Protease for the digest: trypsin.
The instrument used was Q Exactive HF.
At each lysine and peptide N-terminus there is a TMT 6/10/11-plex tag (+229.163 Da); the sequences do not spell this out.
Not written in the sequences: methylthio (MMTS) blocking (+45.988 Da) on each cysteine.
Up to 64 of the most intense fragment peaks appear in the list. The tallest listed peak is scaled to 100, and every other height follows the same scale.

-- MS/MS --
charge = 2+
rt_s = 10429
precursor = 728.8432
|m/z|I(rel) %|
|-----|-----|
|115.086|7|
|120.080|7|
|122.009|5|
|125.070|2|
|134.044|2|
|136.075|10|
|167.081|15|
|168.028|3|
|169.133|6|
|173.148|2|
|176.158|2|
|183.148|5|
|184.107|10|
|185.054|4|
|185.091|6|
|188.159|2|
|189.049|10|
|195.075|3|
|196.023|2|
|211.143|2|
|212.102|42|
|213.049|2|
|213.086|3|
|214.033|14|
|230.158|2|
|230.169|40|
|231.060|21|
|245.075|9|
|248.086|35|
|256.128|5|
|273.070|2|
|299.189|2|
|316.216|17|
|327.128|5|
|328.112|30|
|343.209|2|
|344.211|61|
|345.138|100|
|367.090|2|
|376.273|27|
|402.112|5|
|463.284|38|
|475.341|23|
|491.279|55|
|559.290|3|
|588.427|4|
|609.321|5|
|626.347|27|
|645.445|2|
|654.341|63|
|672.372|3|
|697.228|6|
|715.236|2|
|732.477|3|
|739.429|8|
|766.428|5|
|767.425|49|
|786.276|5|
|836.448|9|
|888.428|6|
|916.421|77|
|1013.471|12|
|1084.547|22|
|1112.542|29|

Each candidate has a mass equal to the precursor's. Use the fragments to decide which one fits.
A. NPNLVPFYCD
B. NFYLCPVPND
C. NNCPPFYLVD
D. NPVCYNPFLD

Answer: B
Matching b and y ions: 2 for A, 10 for B, 2 for C and 2 for D.

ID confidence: high, 99%
Peak identities: 120.080 -> F immonium; 134.044 -> y1; 136.075 -> Y immonium; 184.107 -> internal PN-CO; 212.102 -> internal PN; 230.169 -> whole tag; 231.060 -> y2-NH3; 248.086 -> y2; 316.216 -> a1; 327.128 -> y3-H2O; 328.112 -> y3-NH3; 344.211 -> b1; 345.138 -> y3; 463.284 -> a2; 491.279 -> b2; 626.347 -> a3; 654.341 -> b3; 739.429 -> a4; 767.425 -> b4; 888.428 -> a5; 916.421 -> b5; 1013.471 -> b6; 1084.547 -> a7; 1112.542 -> b7